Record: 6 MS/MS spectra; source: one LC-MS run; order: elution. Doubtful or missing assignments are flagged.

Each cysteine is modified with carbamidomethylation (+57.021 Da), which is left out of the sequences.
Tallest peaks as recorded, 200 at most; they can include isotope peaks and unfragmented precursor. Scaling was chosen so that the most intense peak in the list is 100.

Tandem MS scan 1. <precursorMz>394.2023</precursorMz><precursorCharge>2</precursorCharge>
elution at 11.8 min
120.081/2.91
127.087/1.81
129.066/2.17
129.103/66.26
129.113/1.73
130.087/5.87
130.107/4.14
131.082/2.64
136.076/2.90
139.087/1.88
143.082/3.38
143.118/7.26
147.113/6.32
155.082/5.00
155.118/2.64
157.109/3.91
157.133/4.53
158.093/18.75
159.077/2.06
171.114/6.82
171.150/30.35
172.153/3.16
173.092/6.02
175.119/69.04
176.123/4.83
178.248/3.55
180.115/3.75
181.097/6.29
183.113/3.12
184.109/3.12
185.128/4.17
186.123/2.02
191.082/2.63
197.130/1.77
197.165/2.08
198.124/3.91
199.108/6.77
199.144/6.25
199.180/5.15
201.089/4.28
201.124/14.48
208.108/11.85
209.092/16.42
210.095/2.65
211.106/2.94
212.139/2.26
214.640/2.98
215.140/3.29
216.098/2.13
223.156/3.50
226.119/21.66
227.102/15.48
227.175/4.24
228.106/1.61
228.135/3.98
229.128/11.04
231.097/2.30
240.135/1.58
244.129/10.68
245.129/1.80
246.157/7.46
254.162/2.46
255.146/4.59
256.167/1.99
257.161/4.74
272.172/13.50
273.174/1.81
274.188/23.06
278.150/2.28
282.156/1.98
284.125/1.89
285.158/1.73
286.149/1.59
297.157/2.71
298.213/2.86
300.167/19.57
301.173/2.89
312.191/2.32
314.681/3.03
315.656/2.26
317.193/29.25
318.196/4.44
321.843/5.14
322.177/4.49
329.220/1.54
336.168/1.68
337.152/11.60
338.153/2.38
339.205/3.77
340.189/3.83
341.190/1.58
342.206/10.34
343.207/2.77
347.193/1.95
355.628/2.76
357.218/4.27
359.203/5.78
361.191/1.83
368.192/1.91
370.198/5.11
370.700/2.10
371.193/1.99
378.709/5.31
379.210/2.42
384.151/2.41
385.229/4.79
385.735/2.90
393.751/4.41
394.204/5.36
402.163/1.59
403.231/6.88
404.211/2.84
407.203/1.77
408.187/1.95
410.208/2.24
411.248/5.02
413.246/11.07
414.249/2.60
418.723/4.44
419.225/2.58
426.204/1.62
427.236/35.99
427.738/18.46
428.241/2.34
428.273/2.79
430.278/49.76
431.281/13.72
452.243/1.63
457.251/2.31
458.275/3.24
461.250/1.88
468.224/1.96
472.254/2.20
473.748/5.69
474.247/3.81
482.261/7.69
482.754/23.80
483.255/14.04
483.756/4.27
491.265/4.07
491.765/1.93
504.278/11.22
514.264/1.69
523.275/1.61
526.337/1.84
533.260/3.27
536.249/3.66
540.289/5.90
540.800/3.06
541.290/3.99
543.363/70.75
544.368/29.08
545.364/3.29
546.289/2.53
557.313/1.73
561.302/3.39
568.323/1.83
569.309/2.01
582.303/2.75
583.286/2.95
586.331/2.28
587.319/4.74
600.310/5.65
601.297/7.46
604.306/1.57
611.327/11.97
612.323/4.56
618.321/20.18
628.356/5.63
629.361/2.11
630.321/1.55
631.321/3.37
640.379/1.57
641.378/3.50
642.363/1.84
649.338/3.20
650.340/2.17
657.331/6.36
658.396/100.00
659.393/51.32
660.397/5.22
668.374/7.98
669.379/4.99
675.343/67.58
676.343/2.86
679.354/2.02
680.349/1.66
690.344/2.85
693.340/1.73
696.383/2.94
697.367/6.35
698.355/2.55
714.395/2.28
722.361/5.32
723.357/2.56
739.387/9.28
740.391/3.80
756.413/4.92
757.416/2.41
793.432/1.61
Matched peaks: y1 +R 175.12, y2 +V 274.19, y3 +E 403.23, y4 +T 504.28, y5 +G 561.30, y6 +E 690.34, b2 +PE 227.10, b3 +G 284.13, y1-H2O 157.11, y1-NH3 158.09, y2-NH3 257.16, y4-NH3++ 244.13, b2-H2O 209.09, a2 199.11, precursor++ 394.20, immonium R 129.11, y1 13C 176.12, b2-H2O 13C 210.10, b2 13C 228.11
Best candidate: PEGTEVR (prob. 0.99)

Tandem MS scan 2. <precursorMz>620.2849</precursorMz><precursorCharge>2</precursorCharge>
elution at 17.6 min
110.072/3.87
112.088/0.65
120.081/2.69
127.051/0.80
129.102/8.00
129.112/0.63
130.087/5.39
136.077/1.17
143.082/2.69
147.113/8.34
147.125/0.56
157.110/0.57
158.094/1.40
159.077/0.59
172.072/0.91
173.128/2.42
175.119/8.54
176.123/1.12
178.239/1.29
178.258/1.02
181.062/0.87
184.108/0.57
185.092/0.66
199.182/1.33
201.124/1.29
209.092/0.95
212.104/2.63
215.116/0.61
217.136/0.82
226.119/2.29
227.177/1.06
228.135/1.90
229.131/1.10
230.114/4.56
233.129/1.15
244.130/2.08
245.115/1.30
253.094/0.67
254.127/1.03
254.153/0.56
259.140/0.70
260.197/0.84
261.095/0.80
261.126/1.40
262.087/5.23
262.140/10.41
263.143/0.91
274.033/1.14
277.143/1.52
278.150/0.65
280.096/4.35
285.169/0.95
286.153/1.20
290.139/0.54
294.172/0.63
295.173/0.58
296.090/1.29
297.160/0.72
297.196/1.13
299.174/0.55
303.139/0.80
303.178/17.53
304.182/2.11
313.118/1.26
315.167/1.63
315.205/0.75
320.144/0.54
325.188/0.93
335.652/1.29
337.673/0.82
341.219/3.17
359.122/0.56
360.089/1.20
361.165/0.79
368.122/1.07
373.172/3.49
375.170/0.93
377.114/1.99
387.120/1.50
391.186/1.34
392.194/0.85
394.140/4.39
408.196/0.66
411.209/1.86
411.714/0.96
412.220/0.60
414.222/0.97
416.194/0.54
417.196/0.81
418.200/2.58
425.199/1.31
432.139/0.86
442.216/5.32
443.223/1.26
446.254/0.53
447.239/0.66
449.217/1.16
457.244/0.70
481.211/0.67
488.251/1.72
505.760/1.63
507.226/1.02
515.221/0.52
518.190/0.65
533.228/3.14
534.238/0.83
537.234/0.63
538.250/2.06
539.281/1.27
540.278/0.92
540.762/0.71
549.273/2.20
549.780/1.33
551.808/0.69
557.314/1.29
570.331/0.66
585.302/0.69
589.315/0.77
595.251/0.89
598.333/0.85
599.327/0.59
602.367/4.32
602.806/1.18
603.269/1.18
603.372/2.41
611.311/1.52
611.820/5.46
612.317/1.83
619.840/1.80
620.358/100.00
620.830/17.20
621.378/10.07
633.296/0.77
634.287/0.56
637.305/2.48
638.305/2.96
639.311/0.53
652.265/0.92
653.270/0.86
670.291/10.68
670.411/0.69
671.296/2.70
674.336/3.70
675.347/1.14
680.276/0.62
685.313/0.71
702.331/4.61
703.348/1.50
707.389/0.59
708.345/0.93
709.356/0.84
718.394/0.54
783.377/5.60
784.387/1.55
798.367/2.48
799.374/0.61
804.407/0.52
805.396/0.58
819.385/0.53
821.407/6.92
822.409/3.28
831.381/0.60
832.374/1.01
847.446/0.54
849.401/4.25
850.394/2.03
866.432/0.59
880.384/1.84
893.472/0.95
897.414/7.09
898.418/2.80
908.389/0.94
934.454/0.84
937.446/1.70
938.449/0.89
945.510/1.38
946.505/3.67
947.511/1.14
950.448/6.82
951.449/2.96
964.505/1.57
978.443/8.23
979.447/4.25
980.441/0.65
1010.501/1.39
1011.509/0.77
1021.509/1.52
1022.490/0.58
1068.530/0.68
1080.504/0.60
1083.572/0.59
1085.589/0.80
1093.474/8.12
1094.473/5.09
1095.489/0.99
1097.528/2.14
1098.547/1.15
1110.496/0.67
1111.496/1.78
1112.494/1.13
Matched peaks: y1 +K 147.11, y2 +D 262.14, y3 +E 391.19, y4 +F 538.25, y6 +PY 798.37, b2 +GN 172.07, b4 +NR 442.22, b6 +PY 702.33, b7 +F 849.40, b7++ 425.20, b8 +E 978.44, b9 +D 1093.47, y1-H2O 129.10, y1-NH3 130.09, y2-H2O 244.13, y2-NH3 245.12, y3-H2O 373.17, y7-NH3 937.45, b7-H2O 831.38, b7-NH3 832.37, b7-H2O++ 416.19, b8-NH3++ 481.21, a4 414.22, a6 674.34, a7 821.41, a8 950.45, int. PYFE 537.23, int. PYFED 652.27, immonium R-NH3 112.09, immonium F 120.08, immonium R 129.11, immonium Y 136.08, y2 13C 263.14, b4 13C 443.22, y6 13C 799.37, a7 13C 822.41, y7-NH3 13C 938.45, a8 13C 951.45, b8 13C 979.45, b9 13C 1094.47
Best candidate: GNNRPYFEDK (prob. 0.90)

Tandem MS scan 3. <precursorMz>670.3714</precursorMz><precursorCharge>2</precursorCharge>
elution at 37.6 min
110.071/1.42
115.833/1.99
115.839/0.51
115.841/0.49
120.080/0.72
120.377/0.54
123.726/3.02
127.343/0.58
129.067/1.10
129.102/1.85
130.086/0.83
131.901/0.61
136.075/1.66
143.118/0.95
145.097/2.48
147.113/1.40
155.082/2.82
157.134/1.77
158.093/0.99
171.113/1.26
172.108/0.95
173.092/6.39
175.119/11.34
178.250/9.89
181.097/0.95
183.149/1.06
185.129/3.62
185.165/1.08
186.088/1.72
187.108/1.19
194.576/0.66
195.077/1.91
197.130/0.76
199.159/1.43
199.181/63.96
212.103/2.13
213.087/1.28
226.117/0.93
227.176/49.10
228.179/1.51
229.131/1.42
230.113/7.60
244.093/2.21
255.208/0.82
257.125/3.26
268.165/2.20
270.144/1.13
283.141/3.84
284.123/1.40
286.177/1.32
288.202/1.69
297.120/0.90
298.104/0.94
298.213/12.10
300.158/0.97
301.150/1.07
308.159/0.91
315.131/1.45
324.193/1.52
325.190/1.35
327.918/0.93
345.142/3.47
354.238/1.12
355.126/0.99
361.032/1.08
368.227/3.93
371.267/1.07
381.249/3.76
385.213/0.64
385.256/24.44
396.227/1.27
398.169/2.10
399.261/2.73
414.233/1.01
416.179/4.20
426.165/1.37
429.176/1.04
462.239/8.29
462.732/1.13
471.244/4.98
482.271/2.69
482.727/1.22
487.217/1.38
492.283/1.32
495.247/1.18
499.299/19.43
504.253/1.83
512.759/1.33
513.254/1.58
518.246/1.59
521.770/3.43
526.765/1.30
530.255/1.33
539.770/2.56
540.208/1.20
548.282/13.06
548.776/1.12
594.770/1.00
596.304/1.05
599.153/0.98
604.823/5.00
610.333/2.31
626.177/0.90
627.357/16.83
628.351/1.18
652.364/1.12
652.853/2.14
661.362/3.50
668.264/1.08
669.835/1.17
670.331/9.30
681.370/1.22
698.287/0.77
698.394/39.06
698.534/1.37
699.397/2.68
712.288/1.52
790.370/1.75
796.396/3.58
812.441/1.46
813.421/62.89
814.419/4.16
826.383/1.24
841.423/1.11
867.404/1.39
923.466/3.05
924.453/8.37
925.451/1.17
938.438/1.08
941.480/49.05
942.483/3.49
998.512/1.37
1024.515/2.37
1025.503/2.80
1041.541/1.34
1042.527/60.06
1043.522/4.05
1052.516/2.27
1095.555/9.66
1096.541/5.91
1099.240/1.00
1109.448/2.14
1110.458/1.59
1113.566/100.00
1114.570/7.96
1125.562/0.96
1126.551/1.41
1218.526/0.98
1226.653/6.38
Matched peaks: y1 +R 175.12, y2 +I 288.20, y3 +P 385.26, y4 +N 499.30, y5 +Q 627.36, y6 +A 698.39, y7 +N(+0.98) 813.42, y8 +Q 941.48, y8++ 471.24, y9 +T 1042.53, y9++ 521.77, y10 +A 1113.57, y11 +L 1226.65, b2 +LL 227.18, b3 +A 298.21, b4 +T 399.26, y1-NH3 158.09, y3-NH3 368.23, y4-NH3 482.27, y5-NH3 610.33, y6-NH3 681.37, y7-NH3 796.40, y8-NH3 924.45, y8-NH3++ 462.73, y9-H2O 1024.52, y9-NH3 1025.50, y9-H2O++ 512.76, y9-NH3++ 513.25, y10-H2O 1095.56, y10-NH3 1096.54, y10-H2O++ 548.28, y10-NH3++ 548.78, y11-H2O++ 604.82, b4-H2O 381.25, a2 199.18, a4 371.27, precursor-H2O++ 661.36, int. AT-CO 145.10, int. AT-H2O 155.08, int. LA-CO 157.13, int. AT 173.09, int. LA 185.13, int. NP 212.10, int. TQ 230.11, int. QN(+0.98) 244.09, int. LAT-H2O 268.17, int. ATQ-H2O 283.14, int. LAT 286.18, int. ATQ 301.15, int. QN(+0.98)A 315.13, int. NPI 325.19, int. TQN(+0.98) 345.14, int. LATQ 414.23, int. ATQN(+0.98) 416.18, int. N(+0.98)AQN 429.18, b2 13C 228.18, y6 13C 699.40, y7 13C 814.42, y8-NH3 13C 925.45, y8 13C 942.48, y9 13C 1043.52, y10 13C 1114.57
Best candidate: LLATQN(+0.98)AQNPIR (prob. 0.99)

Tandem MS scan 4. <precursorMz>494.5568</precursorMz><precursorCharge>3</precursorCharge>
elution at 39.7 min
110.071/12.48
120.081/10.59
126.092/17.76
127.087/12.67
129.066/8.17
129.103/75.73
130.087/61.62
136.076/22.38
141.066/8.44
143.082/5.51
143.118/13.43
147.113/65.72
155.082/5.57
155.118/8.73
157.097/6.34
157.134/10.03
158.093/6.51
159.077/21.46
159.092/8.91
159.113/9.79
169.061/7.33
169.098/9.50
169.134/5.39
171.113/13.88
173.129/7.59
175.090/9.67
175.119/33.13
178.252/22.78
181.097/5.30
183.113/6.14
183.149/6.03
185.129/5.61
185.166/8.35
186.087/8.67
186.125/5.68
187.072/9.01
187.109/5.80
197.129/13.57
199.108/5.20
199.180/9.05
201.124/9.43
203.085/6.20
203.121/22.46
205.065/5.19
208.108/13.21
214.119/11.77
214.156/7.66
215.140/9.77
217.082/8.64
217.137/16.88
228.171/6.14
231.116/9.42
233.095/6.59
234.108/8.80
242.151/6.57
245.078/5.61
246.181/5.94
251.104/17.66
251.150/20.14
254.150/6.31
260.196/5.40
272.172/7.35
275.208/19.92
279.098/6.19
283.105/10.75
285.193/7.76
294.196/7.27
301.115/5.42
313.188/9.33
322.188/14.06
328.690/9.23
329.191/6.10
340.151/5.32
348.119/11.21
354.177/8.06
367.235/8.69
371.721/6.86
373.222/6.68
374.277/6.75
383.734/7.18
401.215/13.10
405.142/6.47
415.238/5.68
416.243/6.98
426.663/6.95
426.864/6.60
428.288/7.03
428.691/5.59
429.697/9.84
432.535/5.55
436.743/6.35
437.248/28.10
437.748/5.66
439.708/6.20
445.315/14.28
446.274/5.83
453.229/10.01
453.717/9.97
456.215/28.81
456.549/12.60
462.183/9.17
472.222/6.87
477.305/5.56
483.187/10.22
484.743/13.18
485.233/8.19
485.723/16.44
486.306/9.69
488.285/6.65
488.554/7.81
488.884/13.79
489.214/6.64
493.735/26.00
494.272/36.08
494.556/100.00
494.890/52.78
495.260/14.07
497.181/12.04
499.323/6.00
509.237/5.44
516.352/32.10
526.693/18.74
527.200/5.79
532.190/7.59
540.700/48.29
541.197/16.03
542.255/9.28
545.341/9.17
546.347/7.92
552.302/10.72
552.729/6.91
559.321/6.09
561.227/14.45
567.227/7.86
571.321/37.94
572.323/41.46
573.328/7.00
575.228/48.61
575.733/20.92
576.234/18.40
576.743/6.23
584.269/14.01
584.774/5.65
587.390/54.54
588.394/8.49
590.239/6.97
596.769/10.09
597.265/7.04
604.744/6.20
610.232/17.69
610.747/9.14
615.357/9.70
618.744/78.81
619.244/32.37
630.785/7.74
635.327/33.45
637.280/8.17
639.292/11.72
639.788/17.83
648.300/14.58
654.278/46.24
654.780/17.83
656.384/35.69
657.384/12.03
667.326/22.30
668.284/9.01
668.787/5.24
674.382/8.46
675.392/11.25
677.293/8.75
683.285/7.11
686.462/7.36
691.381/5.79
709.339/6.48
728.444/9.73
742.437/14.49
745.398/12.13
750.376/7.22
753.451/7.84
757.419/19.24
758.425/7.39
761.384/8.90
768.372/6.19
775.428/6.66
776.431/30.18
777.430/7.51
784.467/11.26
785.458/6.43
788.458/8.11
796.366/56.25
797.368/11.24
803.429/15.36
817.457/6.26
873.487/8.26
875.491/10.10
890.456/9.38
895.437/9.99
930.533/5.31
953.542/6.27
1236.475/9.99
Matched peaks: y1 +K 147.11, y2 +V 246.18, y11++ 584.27, y12++ +Q 648.30, y12+++ 432.54, y13+++ +A 456.22, b2 +DA 187.07, b12 1236.48, y1-H2O 129.10, y1-NH3 130.09, y2-H2O 228.17, y3-H2O 285.19, y12-H2O++ 639.29, y12-NH3++ 639.79, b2-H2O 169.06, a2 159.08, precursor-H2O+++ 488.55, precursor-NH3+++ 488.88, precursor+++ 494.56, y13+++ 13C 456.55, precursor-NH3+++ 13C 489.21, precursor+++ 13C 494.89, y11++ 13C 584.77
Best candidate: DAQDQVNAAEVGVK + a calcium ion in place of two protons (+37.947 Da) (site open) (prob. 0.25)

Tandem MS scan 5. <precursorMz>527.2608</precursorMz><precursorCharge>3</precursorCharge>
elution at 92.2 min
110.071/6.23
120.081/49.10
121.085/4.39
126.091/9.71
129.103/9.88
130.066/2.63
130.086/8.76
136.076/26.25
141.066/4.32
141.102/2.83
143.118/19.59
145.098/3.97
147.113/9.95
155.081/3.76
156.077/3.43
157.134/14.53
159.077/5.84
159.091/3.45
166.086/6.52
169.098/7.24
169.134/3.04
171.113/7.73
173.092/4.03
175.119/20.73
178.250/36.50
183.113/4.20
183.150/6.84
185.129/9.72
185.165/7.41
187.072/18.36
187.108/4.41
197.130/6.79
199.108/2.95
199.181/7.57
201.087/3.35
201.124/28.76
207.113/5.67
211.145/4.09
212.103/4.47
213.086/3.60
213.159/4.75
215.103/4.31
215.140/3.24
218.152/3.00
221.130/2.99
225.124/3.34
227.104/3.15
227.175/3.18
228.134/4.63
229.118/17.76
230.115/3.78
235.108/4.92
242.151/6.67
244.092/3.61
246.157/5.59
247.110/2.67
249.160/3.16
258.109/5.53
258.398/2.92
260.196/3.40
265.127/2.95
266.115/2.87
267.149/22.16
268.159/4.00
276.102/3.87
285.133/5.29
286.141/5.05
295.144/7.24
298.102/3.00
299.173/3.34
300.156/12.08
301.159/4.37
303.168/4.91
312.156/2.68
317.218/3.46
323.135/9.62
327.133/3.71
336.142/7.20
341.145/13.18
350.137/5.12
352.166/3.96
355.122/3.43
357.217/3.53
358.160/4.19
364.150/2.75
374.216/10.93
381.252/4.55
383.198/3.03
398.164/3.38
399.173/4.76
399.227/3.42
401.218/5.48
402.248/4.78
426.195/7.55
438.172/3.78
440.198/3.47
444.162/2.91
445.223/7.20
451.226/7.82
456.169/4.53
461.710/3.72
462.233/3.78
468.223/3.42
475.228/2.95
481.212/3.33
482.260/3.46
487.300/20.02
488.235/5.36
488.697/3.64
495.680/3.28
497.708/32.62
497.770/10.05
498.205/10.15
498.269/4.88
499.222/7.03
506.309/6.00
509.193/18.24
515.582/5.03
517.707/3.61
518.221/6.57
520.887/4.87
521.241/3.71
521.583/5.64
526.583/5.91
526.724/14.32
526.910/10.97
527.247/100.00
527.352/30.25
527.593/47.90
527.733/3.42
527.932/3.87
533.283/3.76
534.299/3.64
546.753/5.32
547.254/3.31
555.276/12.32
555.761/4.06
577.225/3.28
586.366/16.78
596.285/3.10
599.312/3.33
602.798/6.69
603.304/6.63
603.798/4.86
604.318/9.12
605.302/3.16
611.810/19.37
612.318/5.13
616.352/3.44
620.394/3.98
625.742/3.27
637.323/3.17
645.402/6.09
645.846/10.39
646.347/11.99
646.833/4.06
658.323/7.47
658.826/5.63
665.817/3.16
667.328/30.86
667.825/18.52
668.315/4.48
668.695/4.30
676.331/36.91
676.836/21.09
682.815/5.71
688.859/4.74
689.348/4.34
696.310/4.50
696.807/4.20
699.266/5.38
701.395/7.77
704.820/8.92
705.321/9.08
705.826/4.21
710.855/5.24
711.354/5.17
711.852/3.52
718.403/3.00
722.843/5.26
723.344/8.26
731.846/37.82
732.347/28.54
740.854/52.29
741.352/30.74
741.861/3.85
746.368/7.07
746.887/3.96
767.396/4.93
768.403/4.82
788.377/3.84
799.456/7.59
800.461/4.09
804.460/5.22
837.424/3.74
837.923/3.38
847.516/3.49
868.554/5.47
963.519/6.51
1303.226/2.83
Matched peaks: y1 +R 175.12, y2 +A 246.16, y3 +Q 374.22, y4 +L 487.30, y5 +V 586.37, y6 +D 701.40, y11++ 611.81, y12++ +E 676.33, y12+++ 451.23, y13++ +E 740.85, b2 +VE 229.12, b3 +E 358.16, y7-NH3++ 399.23, y10-NH3++ 546.75, y11-H2O++ 602.80, y12-H2O++ 667.33, y13-H2O++ 731.85, a2 201.12, precursor-NH3+++ 521.58, int. AID 300.16, int. AID 13C 301.16, y10-NH3++ 13C 547.25, y11-H2O++ 13C 603.30, y12-H2O++ 13C 667.83, y12++ 13C 676.84, y13-H2O++ 13C 732.35, y13++ 13C 741.35
Best candidate: VEELDAAIDVLQAR + a calcium ion in place of two protons (+37.947 Da) (site open) (prob. 0.90)

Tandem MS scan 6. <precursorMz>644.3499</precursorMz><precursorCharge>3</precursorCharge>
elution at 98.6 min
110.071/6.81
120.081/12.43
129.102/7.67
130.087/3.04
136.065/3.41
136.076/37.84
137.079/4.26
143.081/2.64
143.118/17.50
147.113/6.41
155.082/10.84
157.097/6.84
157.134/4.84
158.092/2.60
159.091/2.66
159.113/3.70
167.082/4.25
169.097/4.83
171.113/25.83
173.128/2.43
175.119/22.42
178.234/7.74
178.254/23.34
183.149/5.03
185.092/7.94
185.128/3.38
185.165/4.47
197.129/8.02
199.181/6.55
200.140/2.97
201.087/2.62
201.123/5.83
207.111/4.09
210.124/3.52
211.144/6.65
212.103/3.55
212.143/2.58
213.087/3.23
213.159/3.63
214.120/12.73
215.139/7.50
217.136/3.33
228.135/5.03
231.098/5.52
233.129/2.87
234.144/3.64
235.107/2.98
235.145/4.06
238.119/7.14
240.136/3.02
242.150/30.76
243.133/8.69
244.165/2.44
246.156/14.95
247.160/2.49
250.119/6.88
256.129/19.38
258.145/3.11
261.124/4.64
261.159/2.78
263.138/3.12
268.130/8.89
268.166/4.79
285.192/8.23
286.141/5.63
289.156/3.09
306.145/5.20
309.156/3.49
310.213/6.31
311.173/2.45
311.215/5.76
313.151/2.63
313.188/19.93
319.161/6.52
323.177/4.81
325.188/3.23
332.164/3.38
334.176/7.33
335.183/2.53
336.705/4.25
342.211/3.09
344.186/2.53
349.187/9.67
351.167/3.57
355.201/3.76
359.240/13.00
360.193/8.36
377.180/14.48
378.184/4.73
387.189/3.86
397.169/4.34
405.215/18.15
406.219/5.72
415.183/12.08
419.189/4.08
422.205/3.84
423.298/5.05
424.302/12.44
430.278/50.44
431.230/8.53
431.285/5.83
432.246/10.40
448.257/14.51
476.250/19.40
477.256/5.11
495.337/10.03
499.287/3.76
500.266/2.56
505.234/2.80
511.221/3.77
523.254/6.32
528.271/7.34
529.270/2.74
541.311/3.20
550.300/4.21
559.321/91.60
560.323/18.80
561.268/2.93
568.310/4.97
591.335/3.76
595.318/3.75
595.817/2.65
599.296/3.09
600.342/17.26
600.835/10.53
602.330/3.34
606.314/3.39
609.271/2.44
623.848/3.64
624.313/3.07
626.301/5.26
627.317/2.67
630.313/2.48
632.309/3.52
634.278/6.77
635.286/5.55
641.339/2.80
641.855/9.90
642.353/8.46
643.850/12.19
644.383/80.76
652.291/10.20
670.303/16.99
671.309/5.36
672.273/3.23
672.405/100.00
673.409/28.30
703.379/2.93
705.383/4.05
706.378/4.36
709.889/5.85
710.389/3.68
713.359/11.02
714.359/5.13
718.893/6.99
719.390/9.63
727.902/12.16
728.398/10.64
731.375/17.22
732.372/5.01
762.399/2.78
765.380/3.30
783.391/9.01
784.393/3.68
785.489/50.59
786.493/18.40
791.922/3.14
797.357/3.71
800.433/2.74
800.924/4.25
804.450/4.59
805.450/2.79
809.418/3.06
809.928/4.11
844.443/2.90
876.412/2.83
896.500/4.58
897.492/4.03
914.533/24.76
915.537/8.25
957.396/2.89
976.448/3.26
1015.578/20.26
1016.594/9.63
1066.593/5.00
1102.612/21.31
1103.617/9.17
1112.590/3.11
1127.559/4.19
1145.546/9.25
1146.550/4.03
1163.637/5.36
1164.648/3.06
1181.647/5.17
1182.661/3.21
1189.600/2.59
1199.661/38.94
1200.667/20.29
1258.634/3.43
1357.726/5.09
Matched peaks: y1 +R 175.12, y2 +A 246.16, y3 +L 359.24, y4 +A 430.28, y5 +E 559.32, y6 +I 672.41, y6++ 336.71, y7 +I 785.49, y8 +E 914.53, y9 +T 1015.58, y10 +S 1102.61, y11 +P 1199.66, y11++ 600.34, y13 +GT 1357.73, y14++ +P 727.90, b2 +VA 171.11, b3 +A 242.15, b4 +A 313.19, b5 +Y 476.25, b8 +PGT 731.38, b12 1145.55, b13 +I 1258.63, y1-NH3 158.09, y3-NH3 342.21, y5-H2O 541.31, y9-H2O++ 499.29, y11-H2O 1181.65, y11-H2O++ 591.34, y12-H2O++ 641.86, y14-H2O++ 718.89, y14-NH3++ 719.39, b8-H2O 713.36, a2 143.12, a4 285.19, a5 448.26, a8 703.38, int. AA 143.08, int. PG 155.08, int. PS-CO 157.10, int. AL-CO 157.13, int. PS-H2O 167.08, int. PS 185.09, int. AL 185.13, int. EA 201.09, int. AY-CO 207.11, int. TE-H2O 213.09, int. AAA 214.12, int. EI-CO 215.14, int. TE 231.10, int. YP-CO 233.13, int. AY 235.11, int. PGT-H2O 238.12, int. EI 243.13, int. PGT 256.13, int. YP 261.12, int. TPS-H2O 268.13, int. TPS 286.14, int. AAY 306.15, int. AYP 332.16, int. AAAY 377.18, int. TPST 387.19, int. PSTE 415.18, int. PSTEI 528.27, immonium Y 136.08, immonium Y 13C 137.08, y2 13C 247.16, int. AAAY 13C 378.18, y4 13C 431.29, b5 13C 477.26, int. PSTEI 13C 529.27, y5 13C 560.32, y12-H2O++ 13C 642.35, y6 13C 673.41, b8-H2O 13C 714.36, y14++ 13C 728.40, y7 13C 786.49, y8 13C 915.54, y10 13C 1103.62, b12 13C 1146.55, y11-H2O 13C 1182.66, y11 13C 1200.67
Best candidate: VAAAYPGTPSTEIIEALAR as its M+1 isotope (prob. 0.99)

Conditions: The sample is from Moorella thermoacetica ATCC 39073. Sample details: strain: ATCC 39073. Protease for the digest: trypsin. Mass spectrometer: Orbitrap Fusion Lumos. Fragmentation method: HCD.